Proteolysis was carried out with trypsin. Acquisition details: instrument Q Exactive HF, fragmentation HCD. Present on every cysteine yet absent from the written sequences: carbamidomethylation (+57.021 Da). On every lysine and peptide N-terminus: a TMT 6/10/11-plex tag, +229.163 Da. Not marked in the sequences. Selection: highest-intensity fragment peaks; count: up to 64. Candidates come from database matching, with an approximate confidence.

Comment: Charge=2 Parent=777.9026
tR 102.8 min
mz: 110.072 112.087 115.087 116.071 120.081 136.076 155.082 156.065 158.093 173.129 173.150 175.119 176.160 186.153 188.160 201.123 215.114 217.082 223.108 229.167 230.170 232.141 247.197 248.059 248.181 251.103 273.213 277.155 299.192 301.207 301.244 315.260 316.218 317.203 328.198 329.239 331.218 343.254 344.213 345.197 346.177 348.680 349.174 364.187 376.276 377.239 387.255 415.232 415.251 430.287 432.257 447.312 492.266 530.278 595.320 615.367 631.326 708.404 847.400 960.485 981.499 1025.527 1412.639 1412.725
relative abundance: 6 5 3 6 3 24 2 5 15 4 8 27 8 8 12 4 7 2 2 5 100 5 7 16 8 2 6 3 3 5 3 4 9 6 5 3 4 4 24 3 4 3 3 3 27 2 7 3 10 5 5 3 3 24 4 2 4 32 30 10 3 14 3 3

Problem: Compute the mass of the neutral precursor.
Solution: 1553.791 Da, i.e. (m/z − 1.00728) × 2.

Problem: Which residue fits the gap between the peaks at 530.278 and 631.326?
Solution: The residue mass of threonine (T) is 101.048, which matches the gap of 101.048.

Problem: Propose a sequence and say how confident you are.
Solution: NADTTDIYSLGR
Conf.: 0.99

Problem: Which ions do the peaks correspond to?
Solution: cleaved tag = 230.170 | y6 = 708.404 | b6 = 847.400 | y1 = 175.119 | b3 = 530.278 | Imm-Y = 136.076 | b1 = 344.213 | y1-17 = 158.093 | y9 = 1025.527 | b2 = 415.251 | b7 = 960.485 | a1 = 316.218 | a2 = 387.255 | y2-17 = 215.114 | Imm-R-17 = 112.087 | y2 = 232.141 | y4 = 432.257 | y3-17 = 328.198 | y5 = 595.320 | int(SL) = 201.123 | int(IYS-18) = 346.177 | int(SL-28) = 173.129 | b4 = 631.326 | int(IY) = 277.155 | int(IYS) = 364.187 | y4-17 = 415.232 | int(YS-28) = 223.108 | int(DT) = 217.082 | int(YS) = 251.103

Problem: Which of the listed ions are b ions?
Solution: b1, b2, b3, b4, b6 and b7.

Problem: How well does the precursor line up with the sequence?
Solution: Theoretical m/z = 777.9017, thus error = +1.2 ppm.

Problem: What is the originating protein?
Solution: Dihydrolipoamide acetyltransferase component of pyruvate dehydrogenase complex (EMIHUDRAFT_448908, R1DWX5), residues 336 to 347.